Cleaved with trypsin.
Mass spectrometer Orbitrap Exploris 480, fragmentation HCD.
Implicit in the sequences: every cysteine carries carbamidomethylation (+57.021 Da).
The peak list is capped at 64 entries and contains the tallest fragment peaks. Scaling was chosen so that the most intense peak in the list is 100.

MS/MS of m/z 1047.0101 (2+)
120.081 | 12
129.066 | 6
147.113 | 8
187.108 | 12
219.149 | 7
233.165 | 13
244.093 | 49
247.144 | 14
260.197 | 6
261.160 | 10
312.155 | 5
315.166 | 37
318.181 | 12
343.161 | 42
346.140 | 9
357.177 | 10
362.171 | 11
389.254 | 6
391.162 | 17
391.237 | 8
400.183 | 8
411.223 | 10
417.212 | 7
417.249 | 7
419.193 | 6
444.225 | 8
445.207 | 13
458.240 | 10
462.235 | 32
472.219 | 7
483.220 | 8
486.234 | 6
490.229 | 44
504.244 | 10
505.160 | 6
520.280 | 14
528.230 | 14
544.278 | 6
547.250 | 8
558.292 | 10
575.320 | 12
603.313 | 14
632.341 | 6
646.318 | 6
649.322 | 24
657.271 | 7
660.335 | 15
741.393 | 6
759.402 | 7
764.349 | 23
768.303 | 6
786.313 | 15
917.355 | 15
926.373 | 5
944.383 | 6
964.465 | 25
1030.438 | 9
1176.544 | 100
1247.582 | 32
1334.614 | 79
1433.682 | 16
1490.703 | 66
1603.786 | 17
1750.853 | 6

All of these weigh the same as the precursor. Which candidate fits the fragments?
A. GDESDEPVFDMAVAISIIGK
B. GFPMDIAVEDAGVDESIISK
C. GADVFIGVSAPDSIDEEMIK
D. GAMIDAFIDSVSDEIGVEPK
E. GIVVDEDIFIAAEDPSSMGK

GADVFIGVSAPDSIDEEMIK, option C. b and y ion matches: 1 for A, 1 for B, 21 for C, 2 for D and 1 for E.

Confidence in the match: 0.99
Annotated peaks: 1176.544: y10+; 1334.614: y12+; 1490.703: y14+; 244.093: b3+; 490.229: b5+; 343.161: b4+; 315.166: a4+; 1247.582: y11+; 462.235: a5+; 964.465: y8+; 649.322: y5+; 764.349: y6+; 1603.786: y15+; 1433.682: y13+; 660.335: b7+; 528.230: int PDSID; 247.144: int VF; 603.313: b6+; 520.280: y4+; 233.165: int FI-CO; 318.181: int FIG; 187.108: int VS; 120.081: immonium F; 575.320: a6+; 362.171: int DVF; 261.160: int FI; 147.113: y1+; 391.237: y3+; 417.249: int VFIG; 219.149: int VF-CO; 657.271: int PDSIDE; 472.219: b5-H2O+; 759.402: b8+; 1750.853: y16+; 741.393: b8-H2O+; 129.066: b2+; 505.160: int DEEM; 632.341: a7+; 260.197: y2+